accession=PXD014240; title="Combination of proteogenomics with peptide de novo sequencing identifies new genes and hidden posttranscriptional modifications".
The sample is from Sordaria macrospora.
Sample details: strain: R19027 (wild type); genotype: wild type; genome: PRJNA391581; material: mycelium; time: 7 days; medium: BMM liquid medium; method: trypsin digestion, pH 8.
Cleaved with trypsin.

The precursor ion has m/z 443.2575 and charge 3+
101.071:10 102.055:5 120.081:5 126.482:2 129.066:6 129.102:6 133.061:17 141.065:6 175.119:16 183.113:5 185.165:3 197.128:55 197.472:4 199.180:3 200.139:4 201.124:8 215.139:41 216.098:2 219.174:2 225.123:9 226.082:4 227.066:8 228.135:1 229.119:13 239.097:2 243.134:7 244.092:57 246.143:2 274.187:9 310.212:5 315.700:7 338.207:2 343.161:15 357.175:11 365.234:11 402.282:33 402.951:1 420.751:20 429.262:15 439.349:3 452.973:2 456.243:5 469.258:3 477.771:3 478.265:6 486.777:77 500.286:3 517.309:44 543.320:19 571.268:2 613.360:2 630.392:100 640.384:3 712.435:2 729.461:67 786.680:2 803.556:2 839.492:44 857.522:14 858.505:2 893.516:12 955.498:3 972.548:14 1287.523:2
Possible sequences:
1. ELIDQVLDKVR (99%)
Mods: none | Molecular formula: C58H102N16O19 | Calculated monoisotopic mass: 1326.7507 Da | Intensity explained: 75% | Bond coverage: 9 of 10 | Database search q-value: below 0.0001 | Organism: Sordaria macrospora
Peaks accounted for: imm(Q) = 101.071, a1 = 102.055, y1 = 175.119, QV-CO internal = 200.139, ID-CO internal = 201.124, a2 = 215.139, DQ-CO internal = 216.098, b2-H2O = 225.123, QV internal = 228.135, ID internal = 229.119, b2 = 243.134, DQ internal = 244.092, y2 = 274.187, y5(2+) = 315.700, b3-H2O = 338.207, DQV internal = 343.161, IDQ internal = 357.175, y6(2+) = 365.234, y3 = 402.282, y7-NH3(2+) = 420.751, y7(2+) = 429.262, IDQV internal = 456.243, y8-H2O(2+) = 477.771, y8-NH3(2+) = 478.265, y8(2+) = 486.777, y4-NH3 = 500.286, y4 = 517.309, y9(2+) = 543.320, y5-NH3 = 613.360, y5 = 630.392, y6-NH3 = 712.435, y6 = 729.461, y7 = 857.522, y8 = 972.548